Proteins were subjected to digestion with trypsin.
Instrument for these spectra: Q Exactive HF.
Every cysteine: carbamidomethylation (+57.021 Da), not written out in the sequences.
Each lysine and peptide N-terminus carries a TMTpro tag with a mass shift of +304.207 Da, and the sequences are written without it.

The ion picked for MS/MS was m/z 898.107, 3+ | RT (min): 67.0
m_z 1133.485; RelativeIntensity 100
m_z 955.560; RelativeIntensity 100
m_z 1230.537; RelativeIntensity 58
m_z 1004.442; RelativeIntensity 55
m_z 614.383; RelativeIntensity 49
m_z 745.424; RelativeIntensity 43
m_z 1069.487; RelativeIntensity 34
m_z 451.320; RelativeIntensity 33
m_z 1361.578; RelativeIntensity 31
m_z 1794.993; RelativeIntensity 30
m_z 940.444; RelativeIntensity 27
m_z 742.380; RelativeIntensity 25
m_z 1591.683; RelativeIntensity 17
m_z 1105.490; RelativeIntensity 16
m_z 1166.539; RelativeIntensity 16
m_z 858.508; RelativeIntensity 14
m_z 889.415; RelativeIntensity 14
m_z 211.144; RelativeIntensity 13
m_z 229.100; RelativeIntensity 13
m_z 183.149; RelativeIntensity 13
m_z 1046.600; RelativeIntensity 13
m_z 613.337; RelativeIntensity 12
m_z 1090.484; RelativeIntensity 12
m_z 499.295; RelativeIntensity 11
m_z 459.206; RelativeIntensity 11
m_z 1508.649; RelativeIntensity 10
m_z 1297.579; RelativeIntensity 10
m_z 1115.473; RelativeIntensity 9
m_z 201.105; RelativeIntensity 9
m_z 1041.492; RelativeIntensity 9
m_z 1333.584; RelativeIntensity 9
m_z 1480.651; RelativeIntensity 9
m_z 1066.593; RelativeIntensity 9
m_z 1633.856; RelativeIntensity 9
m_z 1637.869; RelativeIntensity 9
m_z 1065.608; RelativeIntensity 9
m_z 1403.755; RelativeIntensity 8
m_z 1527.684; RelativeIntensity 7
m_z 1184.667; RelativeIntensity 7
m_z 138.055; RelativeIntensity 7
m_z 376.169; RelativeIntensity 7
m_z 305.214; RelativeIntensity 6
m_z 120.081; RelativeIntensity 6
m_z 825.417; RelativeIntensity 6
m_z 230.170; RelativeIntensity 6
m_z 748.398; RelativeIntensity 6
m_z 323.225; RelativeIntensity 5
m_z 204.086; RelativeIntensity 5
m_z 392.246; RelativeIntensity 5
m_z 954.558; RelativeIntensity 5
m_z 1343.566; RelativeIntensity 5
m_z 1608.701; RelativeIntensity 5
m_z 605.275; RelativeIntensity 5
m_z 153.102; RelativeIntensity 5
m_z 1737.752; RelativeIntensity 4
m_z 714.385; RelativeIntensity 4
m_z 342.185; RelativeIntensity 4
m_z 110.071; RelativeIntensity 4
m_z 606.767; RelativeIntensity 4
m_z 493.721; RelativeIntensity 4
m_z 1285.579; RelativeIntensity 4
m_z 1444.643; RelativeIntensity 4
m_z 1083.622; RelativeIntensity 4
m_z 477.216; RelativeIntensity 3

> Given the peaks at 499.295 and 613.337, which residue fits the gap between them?
The spacing of 114.042 matches asparagine (N), whose residue mass is 114.043.

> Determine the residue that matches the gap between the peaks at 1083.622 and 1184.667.
It works out to 101.045, which fits threonine (T) (residue mass 101.048).

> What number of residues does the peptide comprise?
Length: 17 residues.

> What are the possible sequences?
GHNEM[+15.9949]DEPMFTQPLMYK (confidence 99%)

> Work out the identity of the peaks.
imm H 110.071 | imm F 120.081 | PL-CO internal 183.149 | PM-CO internal 201.105 | PL internal 211.144 | PM internal 229.100 | tag ion 305.214 | PLM internal 342.185 | PMF internal 376.169 | y1+ 451.320 | PMFT internal 477.216 | b6-H2O++ 493.721 | b2+ 499.295 | PMFTQ internal 605.275 | b8-H2O++ 606.767 | b3+ 613.337 | y2+ 614.383 | a4+ 714.385 | b4+ 742.380 | y3+ 745.424 | b5-CH4SO+ 825.417 | y4+ 858.508 | b5+ 889.415 | b6-CH4SO+ 940.444 | y5+ 955.560 | b6+ 1004.442 | y6-NH3+ 1066.593 | b7-CH4SO+ 1069.487 | y6+ 1083.622 | a7+ 1105.490 | b7-H2O+ 1115.473 | b7+ 1133.485 | b8-CH4SO+ 1166.539 | y7+ 1184.667 | b8+ 1230.537 | b9-CH4SO+ 1297.579 | a9+ 1333.584 | b9-H2O+ 1343.566 | b9+ 1361.578 | b10-CH4SO+ 1444.643 | a10+ 1480.651 | b10+ 1508.649 | b11-H2O+ 1591.683 | b12+ 1737.752

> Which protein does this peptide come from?
2-oxoglutarate dehydrogenase-like, mitochondrial (Ogdhl, D3ZQD3), residues 499 to 515 (other genes whose proteins hold it: 2).

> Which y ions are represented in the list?
y1, y2, y3, y4, y5, y6 and y7.

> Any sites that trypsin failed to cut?
No missed sites.